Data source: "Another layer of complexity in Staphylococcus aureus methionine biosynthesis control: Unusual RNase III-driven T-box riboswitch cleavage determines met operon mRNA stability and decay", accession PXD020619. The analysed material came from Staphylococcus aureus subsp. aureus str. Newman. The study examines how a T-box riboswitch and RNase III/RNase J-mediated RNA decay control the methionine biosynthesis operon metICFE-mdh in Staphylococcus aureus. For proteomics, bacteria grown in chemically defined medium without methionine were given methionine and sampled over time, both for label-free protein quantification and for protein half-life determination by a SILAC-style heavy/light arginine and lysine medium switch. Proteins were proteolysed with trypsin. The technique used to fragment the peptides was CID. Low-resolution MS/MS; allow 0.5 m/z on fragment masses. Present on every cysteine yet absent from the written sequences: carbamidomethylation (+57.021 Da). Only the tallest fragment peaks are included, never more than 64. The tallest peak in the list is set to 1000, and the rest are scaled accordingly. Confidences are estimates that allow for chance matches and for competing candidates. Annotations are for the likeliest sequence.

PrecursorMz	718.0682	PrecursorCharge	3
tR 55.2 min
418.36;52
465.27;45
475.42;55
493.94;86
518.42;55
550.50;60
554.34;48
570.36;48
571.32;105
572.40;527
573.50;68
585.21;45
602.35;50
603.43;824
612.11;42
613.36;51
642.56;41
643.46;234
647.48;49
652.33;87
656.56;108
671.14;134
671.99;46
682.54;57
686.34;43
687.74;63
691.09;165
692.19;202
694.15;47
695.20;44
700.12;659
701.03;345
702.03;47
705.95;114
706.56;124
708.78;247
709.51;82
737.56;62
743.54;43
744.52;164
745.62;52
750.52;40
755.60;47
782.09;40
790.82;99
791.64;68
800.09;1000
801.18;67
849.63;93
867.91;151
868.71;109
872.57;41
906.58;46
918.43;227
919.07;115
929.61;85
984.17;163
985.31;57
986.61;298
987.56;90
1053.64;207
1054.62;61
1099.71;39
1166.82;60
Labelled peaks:
y4: 475.42
y5 +P: 572.40
y6 +A: 643.46
y7 +T: 744.52
y8 +Q: 872.57
y9 +G: 929.61
y10 +G: 986.61
y10++: 493.94
y11 +I: 1099.71
y11++: 550.50
y13++ +GF: 652.33
y16++ +PVV: 800.09
y17++ +K[+8.0142]: 867.91
y18++ +T: 918.43
y19++ +M: 984.17
y19+++: 656.56
b4: 418.36
b5 +K[+8.0142]: 554.34
b7 +PV: 750.52
b8 +V: 849.63
b9 +G: 906.58
b10 +F: 1053.64
b11 +I: 1166.82
b15++: 755.60
b12-H2O++: 603.43
y5 iso1: 573.50
y7 iso1: 745.62
y10 iso1: 987.56
b10 iso1: 1054.62
Top candidate: ANMTK[+8.0142]PVVGFIGGQTAPPGK[+8.0142]R[+10.0083] (confidence 99%)
Molecular formula: C76[13C]18H156N20[15N]8O26S
Calculated mass: 2151.1833 Da
Error: -0.2 ppm
Bond coverage: 15 of 20
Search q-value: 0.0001
From protein: Succinate--CoA ligase [ADP-forming] subunit alpha (sucD, P66866)
Precursor neutral mass: 2151.183 Da
Stretches of unproven order: A1-N2, P6-V7, P18-R21